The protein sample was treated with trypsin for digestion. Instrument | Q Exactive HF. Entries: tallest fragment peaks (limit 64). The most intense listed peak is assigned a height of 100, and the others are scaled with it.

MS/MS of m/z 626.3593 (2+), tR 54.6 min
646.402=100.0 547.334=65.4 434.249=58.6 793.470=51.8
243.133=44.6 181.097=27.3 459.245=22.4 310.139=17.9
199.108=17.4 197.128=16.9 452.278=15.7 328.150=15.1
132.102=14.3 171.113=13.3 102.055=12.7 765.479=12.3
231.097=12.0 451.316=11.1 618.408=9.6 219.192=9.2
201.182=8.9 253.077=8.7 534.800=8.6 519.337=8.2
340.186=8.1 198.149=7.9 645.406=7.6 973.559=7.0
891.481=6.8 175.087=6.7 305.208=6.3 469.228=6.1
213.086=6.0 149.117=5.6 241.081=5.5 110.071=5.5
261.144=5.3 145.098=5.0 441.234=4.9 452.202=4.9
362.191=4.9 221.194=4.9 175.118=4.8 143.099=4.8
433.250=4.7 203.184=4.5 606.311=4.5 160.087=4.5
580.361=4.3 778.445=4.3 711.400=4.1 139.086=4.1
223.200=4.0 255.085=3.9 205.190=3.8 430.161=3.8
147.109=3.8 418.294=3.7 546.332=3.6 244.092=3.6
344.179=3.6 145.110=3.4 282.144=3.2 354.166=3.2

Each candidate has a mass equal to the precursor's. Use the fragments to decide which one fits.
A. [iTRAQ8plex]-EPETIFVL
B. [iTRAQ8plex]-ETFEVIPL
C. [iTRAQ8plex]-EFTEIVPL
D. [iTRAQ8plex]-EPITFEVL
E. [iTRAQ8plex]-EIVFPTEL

Choose E, [iTRAQ8plex]-EIVFPTEL. b and y ions that find a matching peak: 2 for A, 2 for B, 2 for C, 2 for D and 9 for E.

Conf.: 0.99
Peak identities: [(102.06, "immonium E"), (132.10, "y1+"), (171.11, "int PT-CO"), (181.10, "int PT-H2O"), (199.11, "int PT"), (213.09, "int TE-H2O"), (231.10, "int TE"), (243.13, "y2-H2O+"), (261.14, "y2+"), (310.14, "int PTE-H2O"), (328.15, "int PTE"), (344.18, "y3-H2O+"), (362.19, "y3+"), (434.25, "b1+"), (441.23, "y4-H2O+"), (459.25, "y4+"), (519.34, "a2+"), (547.33, "b2+"), (606.31, "y5+"), (618.41, "a3+"), (646.40, "b3+"), (765.48, "a4+"), (793.47, "b4+"), (973.56, "b6-H2O+")]